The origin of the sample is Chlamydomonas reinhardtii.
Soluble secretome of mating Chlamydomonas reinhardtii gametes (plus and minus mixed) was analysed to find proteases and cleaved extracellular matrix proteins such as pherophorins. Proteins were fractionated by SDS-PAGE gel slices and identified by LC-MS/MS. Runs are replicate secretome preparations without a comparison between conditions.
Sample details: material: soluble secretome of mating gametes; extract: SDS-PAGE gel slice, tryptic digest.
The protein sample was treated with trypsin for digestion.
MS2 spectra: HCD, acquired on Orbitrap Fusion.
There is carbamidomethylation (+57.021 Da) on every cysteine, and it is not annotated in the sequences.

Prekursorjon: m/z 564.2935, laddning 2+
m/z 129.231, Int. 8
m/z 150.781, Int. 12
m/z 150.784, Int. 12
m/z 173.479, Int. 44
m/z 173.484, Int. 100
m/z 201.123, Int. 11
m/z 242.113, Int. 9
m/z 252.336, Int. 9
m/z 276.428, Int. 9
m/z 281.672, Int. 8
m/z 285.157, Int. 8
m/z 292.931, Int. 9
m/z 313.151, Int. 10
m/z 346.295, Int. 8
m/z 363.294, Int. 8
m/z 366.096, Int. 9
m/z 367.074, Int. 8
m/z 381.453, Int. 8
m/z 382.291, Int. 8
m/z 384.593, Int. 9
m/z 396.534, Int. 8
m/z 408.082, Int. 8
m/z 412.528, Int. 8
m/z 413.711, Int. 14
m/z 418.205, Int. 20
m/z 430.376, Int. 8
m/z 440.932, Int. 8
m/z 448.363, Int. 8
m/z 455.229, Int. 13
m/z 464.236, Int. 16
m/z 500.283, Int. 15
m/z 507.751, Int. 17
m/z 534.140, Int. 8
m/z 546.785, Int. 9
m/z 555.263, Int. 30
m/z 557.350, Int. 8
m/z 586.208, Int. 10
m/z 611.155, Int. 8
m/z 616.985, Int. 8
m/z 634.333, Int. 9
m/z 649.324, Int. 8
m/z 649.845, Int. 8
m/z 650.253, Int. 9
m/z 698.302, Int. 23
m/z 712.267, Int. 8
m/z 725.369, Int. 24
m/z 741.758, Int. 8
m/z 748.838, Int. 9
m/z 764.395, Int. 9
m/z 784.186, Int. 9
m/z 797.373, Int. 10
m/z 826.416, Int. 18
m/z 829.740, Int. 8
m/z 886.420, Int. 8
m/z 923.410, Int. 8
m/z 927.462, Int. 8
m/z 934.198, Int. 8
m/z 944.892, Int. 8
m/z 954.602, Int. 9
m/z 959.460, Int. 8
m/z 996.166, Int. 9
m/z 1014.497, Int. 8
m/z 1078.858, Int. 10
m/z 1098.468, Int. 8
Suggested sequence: LSTTAVHGGER (very high, 99%)
Monoisotopic mass: 1126.5731 Da
Cleavages seen: 6 of 10
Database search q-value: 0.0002
Protein match: plant cystathionine gamma-synthase (CHLRE_03g144627v5, A8J355)
Position in protein: 77-87
Order not fixed by the main ion series: A5-V6, G8-R11
Ions assigned: y5+ = 555.263, y7+ = 725.369, y4+ = 418.205, y8+ = 826.416, y10++ = 507.751, y9++ = 464.236, y8++ = 413.711, y9-H2O++ = 455.229, b2+ = 201.123, y10+ = 1014.497, y9+ = 927.462